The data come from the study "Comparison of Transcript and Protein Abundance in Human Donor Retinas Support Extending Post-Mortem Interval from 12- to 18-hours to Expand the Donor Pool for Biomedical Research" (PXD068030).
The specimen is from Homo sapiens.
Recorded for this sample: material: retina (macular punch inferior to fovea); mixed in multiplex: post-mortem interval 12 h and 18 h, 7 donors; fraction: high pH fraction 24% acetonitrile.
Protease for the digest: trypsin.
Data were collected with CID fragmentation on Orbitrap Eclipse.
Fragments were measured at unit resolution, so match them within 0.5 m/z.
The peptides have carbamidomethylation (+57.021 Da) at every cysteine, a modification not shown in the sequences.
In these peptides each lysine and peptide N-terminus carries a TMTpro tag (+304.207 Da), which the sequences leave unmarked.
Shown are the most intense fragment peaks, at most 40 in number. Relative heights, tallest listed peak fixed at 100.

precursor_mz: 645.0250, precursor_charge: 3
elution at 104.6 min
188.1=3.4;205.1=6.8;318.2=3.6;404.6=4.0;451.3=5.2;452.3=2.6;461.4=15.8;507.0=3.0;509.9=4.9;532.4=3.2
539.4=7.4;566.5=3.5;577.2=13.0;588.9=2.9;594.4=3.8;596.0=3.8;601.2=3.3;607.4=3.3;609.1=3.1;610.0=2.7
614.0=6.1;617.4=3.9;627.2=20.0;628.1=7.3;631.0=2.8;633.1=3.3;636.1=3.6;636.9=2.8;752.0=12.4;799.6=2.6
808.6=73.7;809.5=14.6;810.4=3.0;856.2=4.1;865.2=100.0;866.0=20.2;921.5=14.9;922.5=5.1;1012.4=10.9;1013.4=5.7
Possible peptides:
1. TSTVDLPIENQLLW: fairly high, 90%
Molecular formula: C82[13C]7H142N18[15N]2O27
Theoretical neutral mass: 1932.0529 Da
Explained intensity: 63%
Protein: Heat shock 70 kDa protein 4 (HSPA4, P34932)
Cleavage: one end was not made by the enzyme
What each peak is:
205.1	y1
318.2	y2
1012.4	y8
594.4	b3
921.5	b6
461.4	b6²⁺
509.9	b7²⁺
631.0	b9²⁺
752.0	b11²⁺
808.6	b12²⁺
865.2	b13²⁺
799.6	b12-H2O²⁺
922.5	b6+i
1013.4	y8+i